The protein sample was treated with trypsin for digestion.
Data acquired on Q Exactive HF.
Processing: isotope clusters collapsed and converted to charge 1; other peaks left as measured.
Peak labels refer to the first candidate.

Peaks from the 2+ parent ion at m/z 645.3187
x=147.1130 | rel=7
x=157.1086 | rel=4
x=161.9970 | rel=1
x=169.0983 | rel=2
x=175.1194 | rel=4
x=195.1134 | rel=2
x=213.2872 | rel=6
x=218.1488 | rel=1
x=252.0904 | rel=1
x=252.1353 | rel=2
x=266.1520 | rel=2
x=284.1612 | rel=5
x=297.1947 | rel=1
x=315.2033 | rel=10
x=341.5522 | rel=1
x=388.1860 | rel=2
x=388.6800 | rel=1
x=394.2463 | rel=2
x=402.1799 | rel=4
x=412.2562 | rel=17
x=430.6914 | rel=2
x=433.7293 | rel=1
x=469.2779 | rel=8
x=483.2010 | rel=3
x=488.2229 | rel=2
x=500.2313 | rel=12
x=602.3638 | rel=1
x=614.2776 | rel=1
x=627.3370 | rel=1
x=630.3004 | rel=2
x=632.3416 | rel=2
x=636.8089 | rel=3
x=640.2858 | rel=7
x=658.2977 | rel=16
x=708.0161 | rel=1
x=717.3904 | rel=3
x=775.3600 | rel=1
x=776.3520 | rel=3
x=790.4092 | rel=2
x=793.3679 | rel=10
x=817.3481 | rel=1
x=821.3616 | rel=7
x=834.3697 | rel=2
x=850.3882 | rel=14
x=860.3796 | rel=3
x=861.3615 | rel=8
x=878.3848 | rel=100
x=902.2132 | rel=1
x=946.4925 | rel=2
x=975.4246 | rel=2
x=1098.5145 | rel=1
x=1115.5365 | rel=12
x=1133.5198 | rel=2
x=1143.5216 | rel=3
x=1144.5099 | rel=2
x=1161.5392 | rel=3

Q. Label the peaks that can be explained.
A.
| m/z | ion |
|---|---|
| 147.1130 | y1 |
| 169.0983 | internal PA |
| 195.1134 | internal PP |
| 218.1488 | y2 |
| 252.1353 | internal GPP |
| 266.1520 | internal PPA |
| 297.1947 | y3-18 |
| 315.2033 | y3 |
| 394.2463 | y4-18 |
| 402.1799 | b7-18(2+) |
| 412.2562 | y4 |
| 430.6914 | b8-18(2+) |
| 469.2779 | y5 |
| 483.2010 | b4-17 |
| 488.2229 | b9(2+) |
| 500.2313 | b4 |
| 630.3004 | a6 |
| 632.3416 | y6 |
| 636.8089 | precursor-17(2+) |
| 640.2858 | b6-18 |
| 658.2977 | b6 |
| 790.4092 | y8 |
| 793.3679 | a7 |
| 821.3616 | b7 |
| 850.3882 | a8 |
| 860.3796 | b8-18 |
| 861.3615 | b8-17 |
| 878.3848 | b8 |
| 1115.5365 | a11 |
| 1143.5216 | b11 |

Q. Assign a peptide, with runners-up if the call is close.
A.
1) RPMDGTYGPPAK, 0.99

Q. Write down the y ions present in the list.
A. y1, y2, y3, y4, y5, y6 and y8.